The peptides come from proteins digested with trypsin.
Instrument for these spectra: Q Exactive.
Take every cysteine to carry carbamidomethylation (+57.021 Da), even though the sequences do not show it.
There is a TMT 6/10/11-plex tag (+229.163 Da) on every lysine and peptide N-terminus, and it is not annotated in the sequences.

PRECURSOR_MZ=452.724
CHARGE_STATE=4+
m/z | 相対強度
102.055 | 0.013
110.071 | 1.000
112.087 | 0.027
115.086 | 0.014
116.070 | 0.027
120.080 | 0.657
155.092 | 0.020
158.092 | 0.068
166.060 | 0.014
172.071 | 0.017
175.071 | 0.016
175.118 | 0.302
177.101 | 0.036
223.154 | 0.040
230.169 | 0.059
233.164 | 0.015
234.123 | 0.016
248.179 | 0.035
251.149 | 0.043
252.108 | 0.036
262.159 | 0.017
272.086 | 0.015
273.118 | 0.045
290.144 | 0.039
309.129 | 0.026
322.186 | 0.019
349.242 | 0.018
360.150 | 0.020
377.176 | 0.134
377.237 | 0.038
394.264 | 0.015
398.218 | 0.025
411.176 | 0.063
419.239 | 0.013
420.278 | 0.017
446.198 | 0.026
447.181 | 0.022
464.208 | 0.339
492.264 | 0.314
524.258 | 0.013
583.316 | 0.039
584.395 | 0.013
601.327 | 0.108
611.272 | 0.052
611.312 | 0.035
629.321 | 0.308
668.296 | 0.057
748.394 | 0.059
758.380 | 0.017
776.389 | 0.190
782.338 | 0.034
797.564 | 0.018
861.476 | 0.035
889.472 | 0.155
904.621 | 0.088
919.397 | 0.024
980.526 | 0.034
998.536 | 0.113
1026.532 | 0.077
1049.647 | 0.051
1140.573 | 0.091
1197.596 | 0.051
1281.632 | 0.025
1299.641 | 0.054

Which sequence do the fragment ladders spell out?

The uncharged mass of the precursor at m/z 452.724 (4+) is 1806.867 Da.

y-ion ladder, read starting at the C-terminus, from H2O plus a proton (19.018):
y1 175.118: +156.100 = R
y2 290.144: +115.026 = D
y3 377.176: +87.032 = S
y4 464.208: +87.032 = S
y5 611.272: +147.064 = F
y6 668.296: +57.024 = G
y7 782.338: +114.042 = N
y8 919.397: +137.059 = H
Gap between the last y ion and the whole peptide (MH+): 888.48 = a gap of unknown composition

Reading from the N-terminal end, the b series starts at a proton (1.007):
b1 377.237: +376.230 = F with the terminal +229.16
b2 492.264: +115.027 = D
b3 629.321: +137.057 = H
b4 776.389: +147.068 = F
b5 889.472: +113.083 = L/I
b6 1026.532: +137.060 = H
b7 1140.573: +114.041 = N
b8 1197.596: +57.023 = G

Record: peptide FDHFLHNGFSSDR, matched; mass 1806.864 Da, calculated. The steps do not tell L from I, so the letters chosen there are not shown by the ladders.

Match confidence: 99%
What each peak is:
immonium H	110.071
immonium R-NH3	112.087
immonium F	120.080
y1-NH3	158.092
int NG	172.071
int SS	175.071
y1	175.118
int LH-CO	223.154
tag ion	230.169
int LH	251.149
int HN	252.108
y2-NH3	273.118
y2	290.144
int HNG	309.129
a1	349.242
y3-NH3	360.150
y3	377.176
b1	377.237
int HFL	398.218
y4-H2O	446.198
y4-NH3	447.181
y4	464.208
b2	492.264
a3	601.327
y5	611.272
b3-H2O	611.312
b3	629.321
y6	668.296
a4	748.394
b4-H2O	758.380
b4	776.389
y7	782.338
a5	861.476
b5	889.472
y8	919.397
a6	998.536
b6	1026.532
b7	1140.573
b8	1197.596